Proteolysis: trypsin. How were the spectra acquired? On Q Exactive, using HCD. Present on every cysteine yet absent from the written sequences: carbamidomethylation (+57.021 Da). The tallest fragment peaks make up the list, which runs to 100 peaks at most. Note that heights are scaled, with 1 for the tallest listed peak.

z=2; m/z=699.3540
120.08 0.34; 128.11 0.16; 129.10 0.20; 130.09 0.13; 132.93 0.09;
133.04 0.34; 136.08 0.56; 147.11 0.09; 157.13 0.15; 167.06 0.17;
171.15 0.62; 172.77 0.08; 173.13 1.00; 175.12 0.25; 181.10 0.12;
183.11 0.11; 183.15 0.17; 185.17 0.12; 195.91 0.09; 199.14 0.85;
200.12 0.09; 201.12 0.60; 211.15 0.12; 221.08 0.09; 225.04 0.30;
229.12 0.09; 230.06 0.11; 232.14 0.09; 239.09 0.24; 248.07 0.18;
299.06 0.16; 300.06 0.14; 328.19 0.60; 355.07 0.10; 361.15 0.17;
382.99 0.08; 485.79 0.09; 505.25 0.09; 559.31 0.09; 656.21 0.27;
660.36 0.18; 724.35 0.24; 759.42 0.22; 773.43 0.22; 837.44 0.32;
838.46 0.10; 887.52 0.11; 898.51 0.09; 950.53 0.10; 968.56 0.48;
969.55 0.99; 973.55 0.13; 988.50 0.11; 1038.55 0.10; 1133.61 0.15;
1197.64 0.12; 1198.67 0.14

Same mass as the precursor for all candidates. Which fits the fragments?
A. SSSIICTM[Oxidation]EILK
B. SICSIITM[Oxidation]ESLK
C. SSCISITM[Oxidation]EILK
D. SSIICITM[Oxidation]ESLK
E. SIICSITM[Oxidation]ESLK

Chosen: B (SICSIITM[Oxidation]ESLK). Matched ions (b and y): 1 for A, 6 for B, 2 for C, 3 for D and 4 for E.

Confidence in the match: 0.99
Peak annotations: 147.11 -> y1 | 724.35 -> y6 | 837.44 -> y7 | 950.53 -> y8 | 201.12 -> b2 | 361.15 -> b3 | 129.10 -> y1-H2O | 130.09 -> y1-NH3 | 559.31 -> y5-CH4SO | 660.36 -> y6-CH4SO | 973.55 -> y9-CH4SO | 183.11 -> b2-H2O | 173.13 -> a2 | 133.04 -> immonium C(cam)